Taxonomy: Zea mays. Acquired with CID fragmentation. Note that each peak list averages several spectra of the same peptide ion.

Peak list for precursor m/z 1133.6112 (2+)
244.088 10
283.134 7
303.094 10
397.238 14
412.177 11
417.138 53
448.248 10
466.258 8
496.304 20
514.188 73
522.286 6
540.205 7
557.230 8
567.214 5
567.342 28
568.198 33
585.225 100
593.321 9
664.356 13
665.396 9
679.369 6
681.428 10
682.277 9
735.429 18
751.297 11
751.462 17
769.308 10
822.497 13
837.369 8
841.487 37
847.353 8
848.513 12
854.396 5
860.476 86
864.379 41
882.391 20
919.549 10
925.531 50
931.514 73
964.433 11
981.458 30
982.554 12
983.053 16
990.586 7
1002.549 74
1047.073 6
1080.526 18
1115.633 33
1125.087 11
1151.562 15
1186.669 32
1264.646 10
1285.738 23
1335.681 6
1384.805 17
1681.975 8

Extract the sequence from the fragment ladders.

Precursor m/z 1133.6112, charge 2+, neutral mass 2265.208 Da.

y fragments, read from the C-terminus, starting with one water and one proton (19.018):
y? 522.286: +503.268 = a stretch of undetermined residues
y? 593.321: +71.035 = A
y? 664.356: +71.035 = A
y? 860.476: +196.120 = possibly P + V (order not shown)
y? 931.514: +71.038 = A
y? 1002.549: +71.035 = A
y? 1115.633: +113.084 = L/I
y? 1186.669: +71.036 = A
y? 1285.738: +99.069 = V
y? 1384.805: +99.067 = V
y? 1681.975: +297.170 = a stretch of undetermined residues
Delta (MH+ - last y): 584.24 = a stretch of undetermined residues

Starting from a proton (1.007), the b series reads from the N-terminus:
b? 303.094: +302.087 = a stretch of undetermined residues
b? 417.138: +114.044 = N
b? 514.188: +97.050 = P
b? 585.225: +71.037 = A
b? 682.277: +97.052 = P
b? 769.308: +87.031 = S
b? 882.391: +113.083 = L/I
b? 981.458: +99.067 = V
b? 1080.526: +99.068 = V
b? 1151.562: +71.036 = A
b? 1264.646: +113.084 = L/I
b? 1335.681: +71.035 = A

These steps get as far as [gap 302.087]NPAPSLVVALAA[gap 196.120]AA[gap 503.268], leaving the gaps open. L stands for leucine or isoleucine, which have the same mass.

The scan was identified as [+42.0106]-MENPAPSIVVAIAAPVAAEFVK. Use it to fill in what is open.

302.087 = [+42.0106]-ME (calculated 302.094)
196.120 = PV (calculated 196.121)
503.268 = EFVK (calculated 503.274)
Calculated mass 2265.208 Da; observed 2265.208 Da.

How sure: 0.99
Ions assigned: y4 = 522.29 | y5 = 593.32 | y6 = 664.36 | y8 = 860.48 | y9 = 931.51 | y10 = 1002.55 | y11 = 1115.63 | y12 = 1186.67 | y13 = 1285.74 | y14 = 1384.81 | y17 = 1681.98 | y17(2+) = 841.49 | y19(2+) = 925.53 | y20(2+) = 982.55 | y21(2+) = 1047.07 | b2 = 303.09 | b3 = 417.14 | b4 = 514.19 | b5 = 585.23 | b6 = 682.28 | b7 = 769.31 | b8 = 882.39 | b9 = 981.46 | b10 = 1080.53 | b11 = 1151.56 | b12 = 1264.65 | b13 = 1335.68 | b5-H2O = 567.21 | b5-NH3 = 568.20 | b7-H2O = 751.30 | b8-H2O = 864.38 | b9-NH3 = 964.43 | a5 = 557.23 | a8 = 854.40 | p-NH3(2+) = 1125.09 | int. EN = 244.09 | int. NPA = 283.13 | int. PSIV = 397.24 | int. ENPA = 412.18 | int. PAPSI = 466.26 | int. PSIVV = 496.30 | int. PSIVVA = 567.34 | y20(2+) M+1 = 983.05